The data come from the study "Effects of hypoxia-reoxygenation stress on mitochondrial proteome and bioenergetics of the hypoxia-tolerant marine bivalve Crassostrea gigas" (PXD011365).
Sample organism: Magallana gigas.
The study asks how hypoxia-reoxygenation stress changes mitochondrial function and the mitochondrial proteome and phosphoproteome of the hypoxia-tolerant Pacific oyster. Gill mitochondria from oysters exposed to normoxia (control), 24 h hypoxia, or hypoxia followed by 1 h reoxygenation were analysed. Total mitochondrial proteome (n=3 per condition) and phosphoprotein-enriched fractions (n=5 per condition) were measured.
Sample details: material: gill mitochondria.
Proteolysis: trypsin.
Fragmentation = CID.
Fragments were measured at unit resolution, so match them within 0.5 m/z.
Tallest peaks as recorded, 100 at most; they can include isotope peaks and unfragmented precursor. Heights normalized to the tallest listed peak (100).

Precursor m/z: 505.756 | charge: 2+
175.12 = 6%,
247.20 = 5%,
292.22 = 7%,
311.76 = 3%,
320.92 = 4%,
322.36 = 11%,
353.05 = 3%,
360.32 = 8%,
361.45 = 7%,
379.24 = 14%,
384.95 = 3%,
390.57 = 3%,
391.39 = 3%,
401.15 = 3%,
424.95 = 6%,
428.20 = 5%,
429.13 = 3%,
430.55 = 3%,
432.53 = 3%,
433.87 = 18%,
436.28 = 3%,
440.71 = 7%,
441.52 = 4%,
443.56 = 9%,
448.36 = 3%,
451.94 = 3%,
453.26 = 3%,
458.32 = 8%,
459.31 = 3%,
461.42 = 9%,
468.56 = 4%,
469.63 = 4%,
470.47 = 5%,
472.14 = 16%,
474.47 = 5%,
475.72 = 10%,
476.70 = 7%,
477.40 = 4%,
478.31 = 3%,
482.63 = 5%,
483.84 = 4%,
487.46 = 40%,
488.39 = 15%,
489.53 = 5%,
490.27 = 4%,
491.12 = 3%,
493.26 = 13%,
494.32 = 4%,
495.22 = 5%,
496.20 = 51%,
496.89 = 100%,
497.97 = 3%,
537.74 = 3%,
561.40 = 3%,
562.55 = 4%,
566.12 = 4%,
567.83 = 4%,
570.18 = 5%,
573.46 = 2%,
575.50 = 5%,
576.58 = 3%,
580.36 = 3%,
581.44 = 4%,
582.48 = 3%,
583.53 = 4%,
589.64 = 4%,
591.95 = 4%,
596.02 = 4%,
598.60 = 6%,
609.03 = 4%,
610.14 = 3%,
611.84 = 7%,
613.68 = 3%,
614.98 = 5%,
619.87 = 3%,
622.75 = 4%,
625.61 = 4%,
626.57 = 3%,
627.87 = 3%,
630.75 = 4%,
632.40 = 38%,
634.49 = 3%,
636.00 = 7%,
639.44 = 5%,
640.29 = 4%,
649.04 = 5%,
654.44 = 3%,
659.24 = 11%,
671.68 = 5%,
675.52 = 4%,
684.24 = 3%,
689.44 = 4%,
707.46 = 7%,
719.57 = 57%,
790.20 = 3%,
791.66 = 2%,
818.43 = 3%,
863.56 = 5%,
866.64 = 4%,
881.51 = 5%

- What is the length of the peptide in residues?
  It contains 9 residues.

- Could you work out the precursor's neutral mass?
  M = (m/z − 1.00728) × 2 = 1009.497 Da.

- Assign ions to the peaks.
  175.12 = y1 | 322.36 = y2 | 632.40 = y5 | 719.57 = y6 | 433.87 = y7 2+ | 292.22 = b3 | 379.24 = b4 | 689.44 = b7 | 458.32 = b5-H2O | 818.43 = b8-H2O | 496.89 = precursor-H2O 2+ | 459.31 = b5-H2O isotope

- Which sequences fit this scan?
  SGFSPNVFR
Certainty: firm